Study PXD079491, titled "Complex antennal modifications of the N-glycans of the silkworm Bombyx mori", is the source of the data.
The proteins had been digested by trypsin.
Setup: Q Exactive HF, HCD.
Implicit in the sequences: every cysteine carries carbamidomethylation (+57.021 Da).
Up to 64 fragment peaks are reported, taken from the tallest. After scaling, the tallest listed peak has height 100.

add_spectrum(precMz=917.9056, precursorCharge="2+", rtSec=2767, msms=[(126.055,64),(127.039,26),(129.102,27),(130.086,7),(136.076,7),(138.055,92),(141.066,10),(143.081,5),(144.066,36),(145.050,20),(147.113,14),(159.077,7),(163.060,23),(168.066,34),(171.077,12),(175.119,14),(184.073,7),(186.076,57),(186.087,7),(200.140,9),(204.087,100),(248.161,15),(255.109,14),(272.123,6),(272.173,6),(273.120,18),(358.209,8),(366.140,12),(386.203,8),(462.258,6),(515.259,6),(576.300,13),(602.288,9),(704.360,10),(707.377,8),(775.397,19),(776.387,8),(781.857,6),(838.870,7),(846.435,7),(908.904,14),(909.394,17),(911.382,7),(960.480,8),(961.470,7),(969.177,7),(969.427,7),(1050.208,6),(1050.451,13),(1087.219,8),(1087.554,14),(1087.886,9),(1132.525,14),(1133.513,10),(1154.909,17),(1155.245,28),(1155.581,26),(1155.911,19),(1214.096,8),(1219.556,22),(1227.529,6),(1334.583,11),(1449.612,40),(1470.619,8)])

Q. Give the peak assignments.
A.
147.11,y(1)
248.16,y(2)
462.26,y(4)
576.30,y(5)
704.36,y(6)
775.40,y(7)
846.44,y(8)
960.48,y(9)
1132.53,y(11)
1219.56,y(12)
1334.58,y(13)
1449.61,y(14)
781.86,y(15)++
838.87,y(16)++
159.08,b(2)
273.12,b(3)
386.20,b(4)
129.10,y(1)-H2O
130.09,y(1)-NH3
141.07,b(2)-H2O
255.11,b(3)-H2O
358.21,a(4)
908.90,precursor-H2O++
909.39,precursor-NH3++

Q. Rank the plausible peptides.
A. {"GTNLN(+0.98)DSGDNAAQNDVTK": "very strong, 99%"}

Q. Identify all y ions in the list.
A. y1, y2, y4, y5, y6, y7, y8, y9, y11, y12, y13, y14, y15 and y16.

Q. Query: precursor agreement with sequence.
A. Compared with the calculated m/z (917.9061), the error amounts to -0.6 ppm.